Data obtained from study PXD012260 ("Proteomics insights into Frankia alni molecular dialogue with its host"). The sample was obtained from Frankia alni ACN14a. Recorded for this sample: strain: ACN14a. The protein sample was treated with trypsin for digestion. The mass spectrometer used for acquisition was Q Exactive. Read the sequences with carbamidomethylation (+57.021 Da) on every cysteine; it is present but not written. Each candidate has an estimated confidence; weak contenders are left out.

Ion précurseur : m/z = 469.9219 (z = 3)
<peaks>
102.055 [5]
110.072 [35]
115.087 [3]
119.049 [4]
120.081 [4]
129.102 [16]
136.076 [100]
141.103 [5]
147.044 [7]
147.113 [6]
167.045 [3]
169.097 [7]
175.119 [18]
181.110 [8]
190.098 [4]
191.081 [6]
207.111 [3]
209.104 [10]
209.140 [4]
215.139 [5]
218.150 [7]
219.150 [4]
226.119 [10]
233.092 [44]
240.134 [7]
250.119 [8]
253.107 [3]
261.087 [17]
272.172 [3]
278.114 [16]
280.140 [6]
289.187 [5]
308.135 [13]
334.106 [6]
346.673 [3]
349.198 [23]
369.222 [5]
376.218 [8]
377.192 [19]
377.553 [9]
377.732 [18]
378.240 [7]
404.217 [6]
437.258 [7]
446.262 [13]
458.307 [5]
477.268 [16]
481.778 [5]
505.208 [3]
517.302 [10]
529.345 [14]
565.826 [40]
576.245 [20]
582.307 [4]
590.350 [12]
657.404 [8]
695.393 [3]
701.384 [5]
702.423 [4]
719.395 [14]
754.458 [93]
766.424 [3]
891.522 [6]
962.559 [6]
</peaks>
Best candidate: YNPAAHPQAALVR
Match probability: 0.99
PTMs: none; Calculated monoisotopic mass: 1406.7419 Da; Mass error: +1.4 ppm; Share of listed intensity explained: 63%; Bonds covered: 9 of 12; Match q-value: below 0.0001; Taxon: Frankia alni; Neutral mass: 1406.744 Da
Fragment assignments:
<peaks>
102.055 [5] "none"
110.072 [35] "imm. H"
115.087 [3] "none"
119.049 [4] "none"
120.081 [4] "none"
129.102 [16] "none"
136.076 [100] "imm. Y"
141.103 [5] "internal-PA-CO"
147.044 [7] "none"
147.113 [6] "none"
167.045 [3] "none"
169.097 [7] "internal-PA"
175.119 [18] "y1+"
181.110 [8] "internal-AH-CO"
190.098 [4] "none"
191.081 [6] "none"
207.111 [3] "none"
209.104 [10] "internal-AH"
209.140 [4] "none"
215.139 [5] "none"
218.150 [7] "none"
219.150 [4] "none"
226.119 [10] "internal-PQ"
233.092 [44] "none"
240.134 [7] "internal-PAA"
250.119 [8] "a2+"
253.107 [3] "none"
261.087 [17] "b2-NH3+"
272.172 [3] "none"
278.114 [16] "b2+"
280.140 [6] "internal-AAH"
289.187 [5] "none"
308.135 [13] "none"
334.106 [6] "none"
346.673 [3] "none"
349.198 [23] "none"
369.222 [5] "y7-NH3++"
376.218 [8] "none"
377.192 [19] "internal-PAAH"
377.553 [9] "y11+++"
377.732 [18] "y7++"
378.240 [7] "none"
404.217 [6] "none"
437.258 [7] "none"
446.262 [13] "y8++"
458.307 [5] "y4+"
477.268 [16] "none"
481.778 [5] "y9++"
505.208 [3] "none"
517.302 [10] "y10++"
529.345 [14] "y5+"
565.826 [40] "y11++"
576.245 [20] "none"
582.307 [4] "none"
590.350 [12] "none"
657.404 [8] "y6+"
695.393 [3] "none"
701.384 [5] "none"
702.423 [4] "none"
719.395 [14] "none"
754.458 [93] "y7+"
766.424 [3] "none"
891.522 [6] "y8+"
962.559 [6] "y9+"
</peaks>
Likely co-fragmented peptide: NKDM(+15.99)ALELTSAAK, charge 3, m/z 469.91; its peaks: y1+ 147.113, y2+ 218.150, y3+ 289.187, y4+ 376.218, y5+ 477.268, b4+ 505.208, b5+ 576.245, y6+ 590.350, y7+ 719.395